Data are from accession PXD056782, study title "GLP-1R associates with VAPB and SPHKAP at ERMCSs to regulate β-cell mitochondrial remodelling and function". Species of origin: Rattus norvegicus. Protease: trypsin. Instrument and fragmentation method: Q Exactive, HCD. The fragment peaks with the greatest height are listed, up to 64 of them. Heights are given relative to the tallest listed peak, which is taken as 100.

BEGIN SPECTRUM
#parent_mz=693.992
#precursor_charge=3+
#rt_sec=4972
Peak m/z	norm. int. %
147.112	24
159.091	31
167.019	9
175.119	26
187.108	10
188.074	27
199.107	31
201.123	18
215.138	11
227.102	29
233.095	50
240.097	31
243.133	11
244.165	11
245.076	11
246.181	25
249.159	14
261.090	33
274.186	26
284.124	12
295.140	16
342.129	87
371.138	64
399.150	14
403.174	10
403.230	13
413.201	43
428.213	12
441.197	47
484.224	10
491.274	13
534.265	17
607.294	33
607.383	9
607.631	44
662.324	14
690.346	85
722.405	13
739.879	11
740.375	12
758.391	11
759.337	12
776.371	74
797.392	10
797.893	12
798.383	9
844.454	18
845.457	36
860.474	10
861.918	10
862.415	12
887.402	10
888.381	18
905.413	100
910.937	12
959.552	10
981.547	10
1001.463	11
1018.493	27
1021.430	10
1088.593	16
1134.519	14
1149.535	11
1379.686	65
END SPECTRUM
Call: MEPEDVPADDMKDFTIVK (99%)
Modifications: none
Molecular formula: C90H142N20O32S2
Calculated mass: 2078.9540 Da
Share of listed intensity explained: 41%
Backbone bonds with an ion: 10 of 17
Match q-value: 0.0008
Source protein: Zinc finger and BTB domain containing 1 (Zbtb1, Q672J3)
Taxon: Rattus norvegicus
Ions assigned: 342.129 [internal-PED], 690.346 [y12++], 1379.686 [y12], 233.095 [a2], 441.197 [internal-PEDV], 607.631 [y16+++ isotope], 607.294 [y16+++], 261.090 [b2], 246.181 [y2], 147.112 [y1], 399.150 [internal-PADD], 491.274 [y8++], 722.405 [y6], 740.375 [y13++ isotope], 797.893 [y14++ isotope], 862.415 [y15++ isotope], 284.124 [internal-PAD], 739.879 [y13++], 861.918 [y15++], 981.547 [y8], 797.392 [y14++], 607.383 [y5]